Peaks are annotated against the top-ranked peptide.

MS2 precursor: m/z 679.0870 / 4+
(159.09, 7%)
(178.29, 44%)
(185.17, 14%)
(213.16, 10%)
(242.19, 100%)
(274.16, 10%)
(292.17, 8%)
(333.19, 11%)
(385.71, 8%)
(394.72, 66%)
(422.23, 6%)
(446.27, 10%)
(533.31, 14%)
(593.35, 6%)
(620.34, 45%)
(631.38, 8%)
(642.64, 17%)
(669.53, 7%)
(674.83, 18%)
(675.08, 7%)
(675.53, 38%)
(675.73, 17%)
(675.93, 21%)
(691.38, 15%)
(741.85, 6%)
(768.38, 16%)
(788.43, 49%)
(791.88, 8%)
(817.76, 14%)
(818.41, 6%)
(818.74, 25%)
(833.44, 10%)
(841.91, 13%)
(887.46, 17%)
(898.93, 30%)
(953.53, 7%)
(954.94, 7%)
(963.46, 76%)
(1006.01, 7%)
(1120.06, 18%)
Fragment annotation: 333.19 y3, 446.27 y4, 533.31 y5, 620.34 y6, 691.38 y7, 788.43 y8, 394.72 y8^2, 768.38 b15^2, 841.91 b16^2, 898.93 b17^2, 963.46 b18^2, 642.64 b18^3, 385.71 y8-18^2, 954.94 b18-17^2, 674.83 parent-17^4, 675.08 parent-17^4 iso1
First choice: IHLFM[+15.9949]GGVGNDGHIAFNEPASSLASR
Confidence: good
Mods: oxidation on M5 | Calculated monoisotopic mass: 2712.3078 Da | Mass error: +4.1 ppm | Matched intensity: 49% | Backbone bonds with an ion: 9 of 25 | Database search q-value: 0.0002 | Precursor neutral mass: 2712.319 Da | Residues the ladder does not order: I1-A15, A24-R26

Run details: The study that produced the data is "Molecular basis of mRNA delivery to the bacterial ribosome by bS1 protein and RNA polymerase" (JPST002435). Sample origin: Escherichia coli. Sample conditions: fraction: peptide SEC fraction 7. The enzyme used for digestion was trypsin. Spectra were acquired by HCD fragmentation; the instrument was Orbitrap Fusion Lumos.